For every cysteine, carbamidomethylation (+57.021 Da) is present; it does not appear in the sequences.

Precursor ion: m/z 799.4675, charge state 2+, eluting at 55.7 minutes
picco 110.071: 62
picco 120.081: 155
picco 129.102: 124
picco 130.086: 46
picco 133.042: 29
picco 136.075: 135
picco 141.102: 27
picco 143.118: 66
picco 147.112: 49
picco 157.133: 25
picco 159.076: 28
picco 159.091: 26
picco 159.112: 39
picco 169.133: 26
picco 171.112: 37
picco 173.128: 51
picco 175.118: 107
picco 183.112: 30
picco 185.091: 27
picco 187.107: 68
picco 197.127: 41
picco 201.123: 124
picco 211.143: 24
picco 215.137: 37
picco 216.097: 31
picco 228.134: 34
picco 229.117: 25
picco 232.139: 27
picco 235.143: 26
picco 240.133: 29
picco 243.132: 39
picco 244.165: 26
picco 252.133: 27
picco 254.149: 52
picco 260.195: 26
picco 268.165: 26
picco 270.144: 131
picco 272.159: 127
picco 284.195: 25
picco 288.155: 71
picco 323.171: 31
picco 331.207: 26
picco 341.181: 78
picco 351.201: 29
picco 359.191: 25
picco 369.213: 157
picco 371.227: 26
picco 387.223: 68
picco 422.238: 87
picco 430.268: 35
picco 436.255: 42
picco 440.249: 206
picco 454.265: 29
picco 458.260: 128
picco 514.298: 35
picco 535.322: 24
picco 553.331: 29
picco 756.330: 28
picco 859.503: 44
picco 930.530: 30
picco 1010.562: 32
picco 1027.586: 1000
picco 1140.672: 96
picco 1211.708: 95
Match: SVTVAIPAGTTLGVVGR
Conf.: 0.99
Chemical formula: C70H124N20O22; Monoisotopic mass: 1596.9199 Da; Precursor error: +0.3 ppm; Share of listed intensity explained: 69%; Bonds covered: 10 of 16; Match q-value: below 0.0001; Species: Phaeodactylum tricornutum; Order not fixed by the main ion series: S1-V2, G9-V14
What each peak is: int(VA-CO) = 143.118, int(GT) = 159.076, a2 = 159.112, int(VA) = 171.112, int(VT-CO) = 173.128, y1 = 175.118, int(VT-H2O) = 183.112, b2 = 187.107, int(TL-H2O) = 197.127, int(VT) = 201.123, int(IP) = 211.143, int(TL) = 215.137, y2 = 232.139, int(TVA-H2O) = 254.149, b3-H2O = 270.144, int(TVA) = 272.159, int(VAI) = 284.195, b3 = 288.155, y3 = 331.207, b4-H2O = 369.213, int(VTVA) = 371.227, b4 = 387.223, a5 = 430.268, b5-H2O = 440.249, b5 = 458.260, y11^2+ = 514.298, b6-H2O = 553.331, y9 = 859.503, y10 = 930.530, y11-NH3 = 1010.562, y11 = 1027.586, y12 = 1140.672, y13 = 1211.708

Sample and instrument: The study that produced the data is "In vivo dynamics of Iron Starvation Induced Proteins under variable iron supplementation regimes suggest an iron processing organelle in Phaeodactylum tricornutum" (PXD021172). The sample material stems from Phaeodactylum tricornutum. Conditions of this sample: material: cells. Peptides were generated by digestion with trypsin. Spectra were acquired on Q Exactive Plus.